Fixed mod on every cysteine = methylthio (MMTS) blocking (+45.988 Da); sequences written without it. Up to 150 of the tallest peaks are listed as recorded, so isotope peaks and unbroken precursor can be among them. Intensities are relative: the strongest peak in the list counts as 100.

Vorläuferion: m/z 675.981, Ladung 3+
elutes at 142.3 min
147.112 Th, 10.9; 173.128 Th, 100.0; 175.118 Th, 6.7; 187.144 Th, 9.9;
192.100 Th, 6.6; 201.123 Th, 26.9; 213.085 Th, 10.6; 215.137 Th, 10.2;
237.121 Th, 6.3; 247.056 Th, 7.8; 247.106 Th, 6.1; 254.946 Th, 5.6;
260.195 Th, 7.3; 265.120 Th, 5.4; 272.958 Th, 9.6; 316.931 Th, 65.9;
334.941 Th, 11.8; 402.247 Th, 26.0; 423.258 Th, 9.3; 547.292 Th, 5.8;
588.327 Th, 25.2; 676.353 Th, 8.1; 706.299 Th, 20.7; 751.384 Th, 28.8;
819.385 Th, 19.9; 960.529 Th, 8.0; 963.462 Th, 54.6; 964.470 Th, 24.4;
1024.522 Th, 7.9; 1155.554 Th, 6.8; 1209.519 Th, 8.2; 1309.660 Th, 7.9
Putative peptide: SIYTGMAM(+15.99)MGFM(+15.99)HLYLK, probability 45%; else SIYTGM(+15.99)AMMGFM(+15.99)HLYLK, probability 35%; else SIYTGMAMM(+15.99)GFM(+15.99)HLYLK, probability 10%; else something unlisted, probability 10%
Taxon: Saccharomyces cerevisiae
Fragment assignments (first sequence):
- 173.13: a2
- 201.12: b2
- 147.11: y1
- 423.26: y3
- 960.53: y8-CH4SO
- 1024.52: y8
- 260.20: y2
- 1155.55: y9

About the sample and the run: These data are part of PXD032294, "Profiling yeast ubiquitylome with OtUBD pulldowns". Source species: Saccharomyces cerevisiae. Sample conditions: material: whole cell lysate, affinity pulldown eluate; medium: YPD; time: mid-exponential phase. Protein cleavage by trypsin. Spectra were acquired on Q Exactive.